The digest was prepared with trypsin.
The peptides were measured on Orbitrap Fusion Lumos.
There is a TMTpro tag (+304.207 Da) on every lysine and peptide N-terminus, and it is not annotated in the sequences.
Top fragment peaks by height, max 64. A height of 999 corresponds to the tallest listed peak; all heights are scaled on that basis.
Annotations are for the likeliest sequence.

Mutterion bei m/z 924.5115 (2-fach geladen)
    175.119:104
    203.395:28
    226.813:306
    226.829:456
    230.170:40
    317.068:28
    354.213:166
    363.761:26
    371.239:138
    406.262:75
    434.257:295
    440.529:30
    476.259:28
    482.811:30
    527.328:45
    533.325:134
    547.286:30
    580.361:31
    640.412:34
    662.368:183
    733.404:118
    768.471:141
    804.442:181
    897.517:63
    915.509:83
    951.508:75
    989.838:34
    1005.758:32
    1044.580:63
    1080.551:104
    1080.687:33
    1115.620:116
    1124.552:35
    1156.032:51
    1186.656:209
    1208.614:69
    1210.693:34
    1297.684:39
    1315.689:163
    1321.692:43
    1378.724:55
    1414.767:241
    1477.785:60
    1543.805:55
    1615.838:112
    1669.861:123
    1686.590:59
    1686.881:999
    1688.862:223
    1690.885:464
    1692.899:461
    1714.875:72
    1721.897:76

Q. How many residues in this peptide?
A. 14 residues long.

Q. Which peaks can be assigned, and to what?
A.
| m/z | ion |
|---|---|
| 175.119 | y1 +R |
| 371.239 | y3 +PV |
| 527.328 | y5 +GV |
| 640.412 | y6 +L |
| 768.471 | y7 +Q |
| 897.517 | y8 +E |
| 1044.580 | y9 +F |
| 1115.620 | y10 +A |
| 1186.656 | y11 +A |
| 1315.689 | y12 +E |
| 1414.767 | y13 +V |
| 434.257 | b1 +E |
| 533.325 | b2 +V |
| 662.368 | b3 +E |
| 733.404 | b4 +A |
| 804.442 | b5 +A |
| 951.508 | b6 +F |
| 1080.551 | b7 +E |
| 1208.614 | b8 +Q |
| 1321.692 | b9 +L |
| 1378.724 | b10 +G |
| 1477.785 | b11 +V |
| 354.213 | y3-NH3 |
| 1297.684 | y12-H2O |
| 406.262 | a1 |
| 915.509 | p-H2O++ |

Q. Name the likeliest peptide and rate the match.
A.
1) EVEAAFEQLGVPVR (99%)

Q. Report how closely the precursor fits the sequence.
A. We calculate m/z 924.5130, so the error is -1.6 ppm.

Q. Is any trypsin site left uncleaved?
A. No.

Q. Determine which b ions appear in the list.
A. b1, b2, b3, b4, b5, b6, b7, b8, b9, b10 and b11.